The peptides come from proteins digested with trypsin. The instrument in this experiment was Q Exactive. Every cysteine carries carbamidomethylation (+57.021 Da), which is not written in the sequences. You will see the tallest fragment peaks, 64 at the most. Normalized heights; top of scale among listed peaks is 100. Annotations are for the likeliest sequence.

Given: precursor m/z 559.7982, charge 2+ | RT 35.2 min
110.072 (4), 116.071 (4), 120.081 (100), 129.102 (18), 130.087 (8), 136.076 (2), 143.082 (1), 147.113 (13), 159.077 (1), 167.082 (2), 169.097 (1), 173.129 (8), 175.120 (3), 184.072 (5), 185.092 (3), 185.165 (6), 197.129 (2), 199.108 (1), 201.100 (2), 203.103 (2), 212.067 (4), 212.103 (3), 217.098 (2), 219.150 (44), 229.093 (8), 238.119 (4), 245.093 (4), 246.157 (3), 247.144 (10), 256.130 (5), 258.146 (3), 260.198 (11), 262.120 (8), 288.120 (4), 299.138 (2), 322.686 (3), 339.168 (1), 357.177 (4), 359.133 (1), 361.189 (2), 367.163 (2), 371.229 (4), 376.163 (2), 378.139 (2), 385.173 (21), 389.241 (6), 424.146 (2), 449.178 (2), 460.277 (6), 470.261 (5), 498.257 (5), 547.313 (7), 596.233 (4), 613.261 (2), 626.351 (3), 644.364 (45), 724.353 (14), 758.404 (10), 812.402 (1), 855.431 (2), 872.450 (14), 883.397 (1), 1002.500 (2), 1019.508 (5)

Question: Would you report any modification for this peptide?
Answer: No modification to report.

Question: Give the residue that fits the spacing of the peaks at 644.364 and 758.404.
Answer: With a residue mass of 114.043, asparagine (N) matches the gap of 114.040.

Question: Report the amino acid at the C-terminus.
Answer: Lysine, symbol K.

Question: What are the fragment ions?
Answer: 120.081 immonium F; 129.102 y1-H2O; 130.087 y1-NH3; 147.113 y1; 159.077 int. SA; 167.082 int. PS-H2O; 185.092 int. PS; 201.100 int. NN-CO; 212.103 int. NP; 219.150 a2; 229.093 int. NN; 238.119 int. PSA-H2O; 247.144 b2; 256.130 int. PSA; 260.198 y2; 262.120 int. FN; 288.120 int. SAE; 299.138 int. NPS; 322.686 y6²⁺; 361.189 b3; 371.229 y3-H2O; 376.163 int. FNN; 385.173 int. PSAE; 389.241 y3; 460.277 y4; 498.257 int. PSAEL; 547.313 y5; 626.351 y6-H2O; 644.364 y6; 758.404 y7; 855.431 y8-NH3; 872.450 y8; 1002.500 y9-NH3; 1019.508 y9

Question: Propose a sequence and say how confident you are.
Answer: VFNNPSAELK
Conf.: high, 99%

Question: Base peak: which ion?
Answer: The peak at m/z 120.081 is immonium F: the immonium ion of phenylalanine.

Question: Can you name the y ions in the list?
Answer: y1, y2, y3, y4, y5, y6, y7, y8 and y9.

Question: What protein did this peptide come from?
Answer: Leucine Rich Repeat protein (FUT82_15790, A0A0B7H2V0, Treponema phagedenis), residues 256 to 265.

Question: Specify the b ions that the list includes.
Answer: b2 and b3.